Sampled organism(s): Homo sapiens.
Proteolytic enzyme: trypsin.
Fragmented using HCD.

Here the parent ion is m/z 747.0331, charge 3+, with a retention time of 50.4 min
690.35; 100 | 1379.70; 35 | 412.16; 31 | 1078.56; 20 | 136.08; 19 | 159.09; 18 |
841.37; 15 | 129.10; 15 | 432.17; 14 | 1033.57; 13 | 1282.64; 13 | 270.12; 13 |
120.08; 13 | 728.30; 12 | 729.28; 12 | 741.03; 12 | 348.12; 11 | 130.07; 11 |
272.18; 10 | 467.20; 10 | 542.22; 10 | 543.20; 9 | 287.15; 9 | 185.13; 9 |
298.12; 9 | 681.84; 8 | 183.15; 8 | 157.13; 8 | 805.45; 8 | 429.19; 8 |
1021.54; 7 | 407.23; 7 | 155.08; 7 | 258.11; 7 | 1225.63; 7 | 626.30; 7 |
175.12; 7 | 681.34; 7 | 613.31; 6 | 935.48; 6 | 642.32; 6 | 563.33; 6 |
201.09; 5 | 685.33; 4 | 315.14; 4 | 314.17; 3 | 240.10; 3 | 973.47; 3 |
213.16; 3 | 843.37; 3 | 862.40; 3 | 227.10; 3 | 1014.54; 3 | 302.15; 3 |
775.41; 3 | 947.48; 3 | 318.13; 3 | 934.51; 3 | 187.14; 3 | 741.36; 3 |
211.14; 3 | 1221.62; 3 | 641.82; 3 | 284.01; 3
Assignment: QWNMWIPGFGSEEIRPYK at M+1
Reliability: good, 90%
Share of listed intensity explained: 74%
Bonds covered: 11 of 17
Species: Homo sapiens
Precursor neutral mass: 2238.077 Da (M+1 peak)
Residues whose order the peaks leave open: Q1-W2, M4-I6, E13-I14, P16-K18
Marked peaks:
120.08 → Imm-F
129.10 → y1-H2O
136.08 → Imm-Y
155.08 → int(PG)
159.09 → Imm-W
183.15 → int(IP-CO)
211.14 → int(IP)
287.15 → a2
298.12 → b2-NH3
302.15 → int(PGF)
315.14 → b2
318.13 → int(MW)
407.23 → y3
412.16 → b3-NH3
429.19 → b3
432.17 → int(WNM)
542.22 → b4-H2O
543.20 → b4-NH3
563.33 → y4
613.31 → y10(2+)
641.82 → y11(2+)
642.32 → y11(2+) iso1
681.34 → y12-H2O(2+)
681.84 → y12-NH3(2+)
690.35 → y12(2+)
728.30 → b5-H2O
729.28 → b5-NH3
741.03 → prec-NH3(3+)
805.45 → y6
841.37 → b6-H2O
934.51 → y7
1021.54 → y8
1078.56 → y9
1225.63 → y10
1282.64 → y11
1379.70 → y12